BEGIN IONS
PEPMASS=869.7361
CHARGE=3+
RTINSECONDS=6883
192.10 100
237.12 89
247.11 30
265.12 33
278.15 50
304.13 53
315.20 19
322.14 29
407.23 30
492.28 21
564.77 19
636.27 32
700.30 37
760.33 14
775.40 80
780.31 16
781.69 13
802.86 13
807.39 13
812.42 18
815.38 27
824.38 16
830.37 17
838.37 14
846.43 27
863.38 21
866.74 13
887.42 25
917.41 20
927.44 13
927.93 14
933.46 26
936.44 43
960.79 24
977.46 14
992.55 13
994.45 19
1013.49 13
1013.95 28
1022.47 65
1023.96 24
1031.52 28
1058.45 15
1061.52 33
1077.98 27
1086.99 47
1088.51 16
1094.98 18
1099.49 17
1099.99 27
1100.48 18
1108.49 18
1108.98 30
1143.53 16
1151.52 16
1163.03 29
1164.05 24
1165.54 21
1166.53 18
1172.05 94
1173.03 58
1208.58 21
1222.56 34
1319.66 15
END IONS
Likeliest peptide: YTGLEGDVLGIDQFGASAPGETIMK, carrying a calcium ion in place of two protons (+37.947 Da) at an undetermined site
Match confidence: 90%
Taxon: Bacillus atrophaeus; Observed mass: 2606.186 Da
Annotation: a2 237.12, b2-H2O 247.11, b2 265.12, y2 278.15, b3-H2O 304.13, b3 322.14, y4 492.28, y7 775.40, y23^3+ 781.69, y24^3+ 815.38, y16^2+ 830.37, y8 846.43, y18-H2O^2+ 927.44, y18-NH3^2+ 927.93, y9 933.46, y18^2+ 936.44, y20-NH3^2+ 1013.95, y20^2+ 1022.47, y11 1061.52, y21-H2O^2+ 1077.98, y21^2+ 1086.99, y22^2+ 1143.53, y23-H2O^2+ 1163.03, y23^2+ 1172.05, y12 1208.58, y24^2+ 1222.56

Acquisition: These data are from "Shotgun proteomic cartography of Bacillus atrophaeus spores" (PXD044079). This one is from Bacillus atrophaeus ATCC 9372. Experimental condition: strain: ATCC 9372; material: spores; extract: SDS-PAGE single band, trypsin digest. Digestion protease: trypsin. What were the spectra measured on? Q Exactive HF.